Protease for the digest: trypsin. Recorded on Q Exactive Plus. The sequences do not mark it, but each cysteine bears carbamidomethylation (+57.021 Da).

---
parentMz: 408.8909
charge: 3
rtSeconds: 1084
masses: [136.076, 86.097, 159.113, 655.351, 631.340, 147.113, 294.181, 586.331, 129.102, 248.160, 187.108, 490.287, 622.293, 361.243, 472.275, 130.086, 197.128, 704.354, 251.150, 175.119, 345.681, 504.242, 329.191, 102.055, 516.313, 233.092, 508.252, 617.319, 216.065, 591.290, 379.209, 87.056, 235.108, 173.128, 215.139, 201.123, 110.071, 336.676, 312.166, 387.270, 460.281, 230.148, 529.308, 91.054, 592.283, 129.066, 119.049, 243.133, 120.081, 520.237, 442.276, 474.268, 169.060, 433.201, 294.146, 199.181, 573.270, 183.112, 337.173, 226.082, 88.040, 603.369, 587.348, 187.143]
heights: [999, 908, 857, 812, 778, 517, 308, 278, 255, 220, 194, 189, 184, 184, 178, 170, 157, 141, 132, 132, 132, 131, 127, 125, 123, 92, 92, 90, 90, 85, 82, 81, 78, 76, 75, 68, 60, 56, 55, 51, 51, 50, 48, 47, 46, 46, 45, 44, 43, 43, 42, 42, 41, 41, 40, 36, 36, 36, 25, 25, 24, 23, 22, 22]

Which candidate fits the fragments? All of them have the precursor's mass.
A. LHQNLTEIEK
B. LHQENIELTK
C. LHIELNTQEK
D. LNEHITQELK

Option B: LHQENIELTK. b and y ions that find a matching peak: 3 for A, 9 for B, 2 for C and 1 for D.

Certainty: very high, 99%
Interpreted peaks: 86.097 immonium L/I, 87.056 immonium N, 102.055 immonium E, 110.071 immonium H, 129.102 y1-H2O, 130.086 y1-NH3, 147.113 y1, 230.148 y2-H2O, 248.160 y2, 251.150 b2, 361.243 y3, 379.209 b3, 472.275 y4-H2O, 490.287 y4, 508.252 b4, 603.369 y5, 622.293 b5